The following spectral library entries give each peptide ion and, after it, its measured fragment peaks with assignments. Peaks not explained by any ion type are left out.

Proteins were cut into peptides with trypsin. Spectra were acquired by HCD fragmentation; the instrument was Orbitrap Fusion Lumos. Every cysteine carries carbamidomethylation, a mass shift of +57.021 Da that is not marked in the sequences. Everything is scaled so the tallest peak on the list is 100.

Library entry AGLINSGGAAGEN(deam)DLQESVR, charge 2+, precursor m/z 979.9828
158.092 19 y1-NH3
175.119 100 y1
214.154 24 a3
242.150 55 b3
731.404 38 y6
846.428 50 y7
907.430 19 y18-NH3(2+)
961.460 75 y8
1147.521 72 y10
1218.562 54 y11
1346.614 32 y13
1403.640 49 y14
1490.671 54 y15
1604.716 61 y16
Reliability: near certain, 99%

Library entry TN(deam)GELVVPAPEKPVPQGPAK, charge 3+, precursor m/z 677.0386
129.103 61 y1-H2O
130.087 12 y1-NH3
141.102 12 PA-CO internal
147.113 23 y1
155.082 32 GP internal
169.098 16 PA internal
197.129 17 VP internal
199.109 11 PE-CO internal
201.124 15 y2-NH3
213.160 17 LV internal
215.140 17 EL-CO internal
217.083 16 b2
226.119 14 PQ internal
227.103 39 PE internal
240.135 12 EK-H2O internal
243.134 14 EL internal
256.094 12 b3-H2O
258.146 12 EK internal
274.102 12 b3
300.157 16 GEL internal
302.099 28 N(deam)GE internal
355.198 32 y4-NH3
372.226 14 y4
385.136 23 b4-H2O
403.147 19 b4
415.183 21 N(deam)GEL internal
461.282 11 y9(2+)
488.236 13 a5
498.220 17 b5-H2O
516.231 15 b5
574.329 61 y11(2+)
597.343 68 y6
615.303 22 b6
658.374 100 y13(2+)
707.907 40 y14(2+)
708.410 48 y14(2+) iso1
714.373 13 b7
793.461 90 y8
1147.650 39 y11
1315.744 51 y13
Reliability: near certain, 98%